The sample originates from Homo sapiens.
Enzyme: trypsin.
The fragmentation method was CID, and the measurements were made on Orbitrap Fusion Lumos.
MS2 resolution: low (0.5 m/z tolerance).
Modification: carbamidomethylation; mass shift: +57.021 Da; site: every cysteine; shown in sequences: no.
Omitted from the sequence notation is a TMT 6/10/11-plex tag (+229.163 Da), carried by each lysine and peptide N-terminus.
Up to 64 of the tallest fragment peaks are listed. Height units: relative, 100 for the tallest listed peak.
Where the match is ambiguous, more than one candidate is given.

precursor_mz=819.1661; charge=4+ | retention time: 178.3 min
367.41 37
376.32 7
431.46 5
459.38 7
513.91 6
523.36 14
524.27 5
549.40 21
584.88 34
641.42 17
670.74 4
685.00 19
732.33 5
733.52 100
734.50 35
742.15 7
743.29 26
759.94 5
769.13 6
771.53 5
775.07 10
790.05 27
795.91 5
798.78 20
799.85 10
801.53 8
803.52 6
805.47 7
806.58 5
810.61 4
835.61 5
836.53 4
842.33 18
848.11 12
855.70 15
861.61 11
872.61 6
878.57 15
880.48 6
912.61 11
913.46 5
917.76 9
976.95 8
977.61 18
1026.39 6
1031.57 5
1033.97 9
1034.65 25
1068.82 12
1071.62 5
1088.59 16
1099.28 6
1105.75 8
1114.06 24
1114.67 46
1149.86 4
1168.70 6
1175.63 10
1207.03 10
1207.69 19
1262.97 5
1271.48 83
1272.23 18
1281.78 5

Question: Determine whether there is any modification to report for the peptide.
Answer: Yes. What should be reported: oxidation on M23.

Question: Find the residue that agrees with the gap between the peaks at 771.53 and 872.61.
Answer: Observed difference: 101.08. Matching residue: threonine (T). Residue mass: 101.05.

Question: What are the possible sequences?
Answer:
1. LTVIDTPGFGDHINNENCWQPIM(ox)K 99%

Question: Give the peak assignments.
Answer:
y1	376.32
y2	523.36
y4	733.52
y4 2+	367.41
y5	861.61
y5 2+	431.46
y7	1207.69
b5	771.53
b6	872.61
b12 2+	742.15
b13 2+	798.78
b14 2+	855.70
b15 2+	912.61
b16 2+	976.95
b17 2+	1033.97
b18 2+	1114.06
b19 2+	1207.03
b20 2+	1271.48
y2 isotope	524.27
y4 isotope	734.50

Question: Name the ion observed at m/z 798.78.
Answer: m/z 798.78 is b13 2+: the first 13 residues (LTVIDTPGFGDHI), charge 2+.

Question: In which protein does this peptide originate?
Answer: Septin-9 (SEPTIN9, Q9UHD8), residues 358 to 381.